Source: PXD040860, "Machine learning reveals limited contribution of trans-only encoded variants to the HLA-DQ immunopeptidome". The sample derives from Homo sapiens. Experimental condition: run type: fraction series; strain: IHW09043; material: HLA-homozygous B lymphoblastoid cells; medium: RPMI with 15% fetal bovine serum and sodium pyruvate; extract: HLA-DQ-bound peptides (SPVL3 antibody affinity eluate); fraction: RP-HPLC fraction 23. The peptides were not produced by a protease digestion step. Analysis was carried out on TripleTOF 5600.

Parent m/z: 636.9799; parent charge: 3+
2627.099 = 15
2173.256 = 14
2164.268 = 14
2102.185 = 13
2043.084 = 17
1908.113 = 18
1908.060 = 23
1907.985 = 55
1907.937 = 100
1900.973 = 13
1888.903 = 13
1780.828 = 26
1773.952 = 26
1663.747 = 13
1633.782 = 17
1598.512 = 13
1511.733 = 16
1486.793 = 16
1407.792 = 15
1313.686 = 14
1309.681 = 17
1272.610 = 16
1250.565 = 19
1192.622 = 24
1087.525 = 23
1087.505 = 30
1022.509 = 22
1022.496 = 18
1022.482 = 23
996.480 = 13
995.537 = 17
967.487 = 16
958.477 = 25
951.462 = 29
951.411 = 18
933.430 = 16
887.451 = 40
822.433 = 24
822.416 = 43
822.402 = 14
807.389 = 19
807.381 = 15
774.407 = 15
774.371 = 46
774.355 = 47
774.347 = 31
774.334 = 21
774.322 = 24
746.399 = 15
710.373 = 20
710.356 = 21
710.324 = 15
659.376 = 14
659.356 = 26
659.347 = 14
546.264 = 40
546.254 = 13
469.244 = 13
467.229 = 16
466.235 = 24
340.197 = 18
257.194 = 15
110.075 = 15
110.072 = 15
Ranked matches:
  KM(ox)GAPESGLAEYLFDKH: 0.99
Calculated monoisotopic mass: 1907.9087 Da; Matched intensity: 31%; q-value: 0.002; Observed mass: 1907.918 Da; Residues whose order the peaks leave open: G3-S7, F14-H17
Annotated peaks: 822.416 y6, 887.451 b9, 546.264 y4, 774.347 b8, 1087.505 b11, 951.462 y7, 1780.828 y16, 958.477 b10, 1192.622 y10, 710.356 b8-CH4SO, 1250.565 b12, 340.197 b4-CH4SO, 1022.496 y8, 1633.782 y15, 933.430 y7-H2O, 467.229 y7-H2O²⁺, 110.072 imm(H), 659.347 y5